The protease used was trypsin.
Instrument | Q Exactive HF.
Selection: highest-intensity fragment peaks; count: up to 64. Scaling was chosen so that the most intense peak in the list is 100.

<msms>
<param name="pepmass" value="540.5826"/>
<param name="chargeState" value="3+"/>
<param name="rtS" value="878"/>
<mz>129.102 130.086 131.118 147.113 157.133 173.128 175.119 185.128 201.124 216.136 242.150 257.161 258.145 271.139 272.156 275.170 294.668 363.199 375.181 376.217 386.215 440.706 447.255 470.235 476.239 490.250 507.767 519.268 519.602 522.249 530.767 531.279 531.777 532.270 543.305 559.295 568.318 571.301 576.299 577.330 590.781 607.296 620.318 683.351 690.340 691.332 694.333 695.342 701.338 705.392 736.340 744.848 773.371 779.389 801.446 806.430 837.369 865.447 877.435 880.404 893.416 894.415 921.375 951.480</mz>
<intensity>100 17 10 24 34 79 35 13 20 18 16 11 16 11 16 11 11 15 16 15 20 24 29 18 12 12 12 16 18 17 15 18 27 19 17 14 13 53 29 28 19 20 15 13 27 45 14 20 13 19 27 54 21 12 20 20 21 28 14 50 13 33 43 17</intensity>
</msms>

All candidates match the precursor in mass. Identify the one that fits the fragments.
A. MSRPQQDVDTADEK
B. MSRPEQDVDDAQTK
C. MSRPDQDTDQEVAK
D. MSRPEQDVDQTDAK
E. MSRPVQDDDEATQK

Candidate E, MSRPVQDDDEATQK. Matched b and y ions per candidate: 4 for A, 6 for B, 4 for C, 4 for D and 11 for E.

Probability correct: 99%
Fragment matches:
- 129.102: y1-H2O
- 130.086: y1-NH3
- 147.113: y1
- 257.161: y2-H2O
- 258.145: y2-NH3
- 275.170: y2
- 375.181: b3
- 376.217: y3
- 447.255: y4
- 543.305: a5
- 571.301: b5
- 576.299: y5
- 691.332: y6
- 701.338: y12^2
- 736.340: y13-NH3^2
- 744.848: y13^2
- 921.375: y8